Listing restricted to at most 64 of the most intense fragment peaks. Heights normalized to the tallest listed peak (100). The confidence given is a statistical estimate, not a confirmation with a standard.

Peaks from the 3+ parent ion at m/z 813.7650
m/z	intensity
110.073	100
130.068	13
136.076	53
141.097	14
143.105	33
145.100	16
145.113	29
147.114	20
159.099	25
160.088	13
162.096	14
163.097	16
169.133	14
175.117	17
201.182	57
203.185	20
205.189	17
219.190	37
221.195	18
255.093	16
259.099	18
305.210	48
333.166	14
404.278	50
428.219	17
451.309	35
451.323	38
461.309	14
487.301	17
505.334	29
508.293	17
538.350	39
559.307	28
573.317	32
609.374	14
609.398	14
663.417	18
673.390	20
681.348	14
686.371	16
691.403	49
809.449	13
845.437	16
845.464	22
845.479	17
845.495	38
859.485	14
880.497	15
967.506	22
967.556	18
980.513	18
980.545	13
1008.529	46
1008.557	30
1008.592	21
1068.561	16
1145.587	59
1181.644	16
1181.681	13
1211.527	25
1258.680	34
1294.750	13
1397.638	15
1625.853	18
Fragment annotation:
- imm H, 110.073
- imm Y, 136.076
- intact tag, 305.210
- b1, 404.278
- y1, 451.323
- b2-H2O, 487.301
- b2, 505.334
- y2, 538.350
- b7^2, 573.317
- y3, 609.398
- a3, 663.417
- b3-H2O, 673.390
- b9^2, 686.371
- b3, 691.403
- y5, 809.449
- b5, 845.479
- y6, 880.497
- y7, 967.556
- a6, 980.545
- b6, 1008.557
- y8, 1068.561
- b7, 1145.587
- y9, 1181.681
- b8, 1258.680
- y10, 1294.750
Putative peptide: (+304.21)-VTWPGYHIITSAAEASK(+304.21) [high, 99%]
Molecular formula: C98[13C]14H175N27[15N]2O31 | Calculated mass: 2438.3419 Da | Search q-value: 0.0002 | Protein: Pectinesterase (Ahy_A05g025042, A0A445D7V0) | Residues: 513-529 | Organism: Arachis hypogaea

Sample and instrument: Sample source (organism): Arachis hypogaea. Sample conditions: run type: fraction series; material: shell; extract: high-pH reversed-phase peptide fraction; itraq channels: mixed treatment conditions. Protease used: trypsin. Analysis was carried out on TripleTOF 5600.